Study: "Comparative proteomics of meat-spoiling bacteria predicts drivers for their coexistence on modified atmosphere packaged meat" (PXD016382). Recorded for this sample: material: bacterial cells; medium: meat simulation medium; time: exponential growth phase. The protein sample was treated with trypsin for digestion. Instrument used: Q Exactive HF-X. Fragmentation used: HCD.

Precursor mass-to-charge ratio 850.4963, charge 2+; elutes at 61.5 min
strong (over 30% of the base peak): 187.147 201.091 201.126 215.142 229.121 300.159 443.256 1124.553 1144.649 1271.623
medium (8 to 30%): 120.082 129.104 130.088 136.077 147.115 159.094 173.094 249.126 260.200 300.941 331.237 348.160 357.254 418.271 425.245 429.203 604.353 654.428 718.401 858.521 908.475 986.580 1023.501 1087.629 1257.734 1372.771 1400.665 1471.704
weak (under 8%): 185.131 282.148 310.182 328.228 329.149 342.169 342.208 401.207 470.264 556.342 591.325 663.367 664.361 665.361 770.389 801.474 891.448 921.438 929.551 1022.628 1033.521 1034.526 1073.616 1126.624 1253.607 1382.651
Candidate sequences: {"TLIDIGTGAGFPSLPLK": 0.99}
Modified residues: none; Formula: C79H130N18O23; Theoretical neutral mass: 1698.9556 Da; Mass error: +13.2 ppm; Explained intensity: 35%; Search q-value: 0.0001; Neutral mass: 1698.978 Da; Stretches of unproven order: T1-L2, G10-F11, P12-L14
Ions assigned: {"120.082": "F immonium", "129.104": "y1-H2O", "130.088": "y1-NH3", "147.115": "y1", "187.147": "a2", "215.142": "b2", "260.200": "y2", "328.228": "b3", "342.208": "int. LID", "357.254": "y3", "425.245": "b4-H2O", "443.256": "b4", "556.342": "b5", "654.428": "y6", "858.521": "y8", "929.551": "y9", "986.580": "y10", "1087.629": "y11", "1144.649": "y12", "1257.734": "y13", "1372.771": "y14"}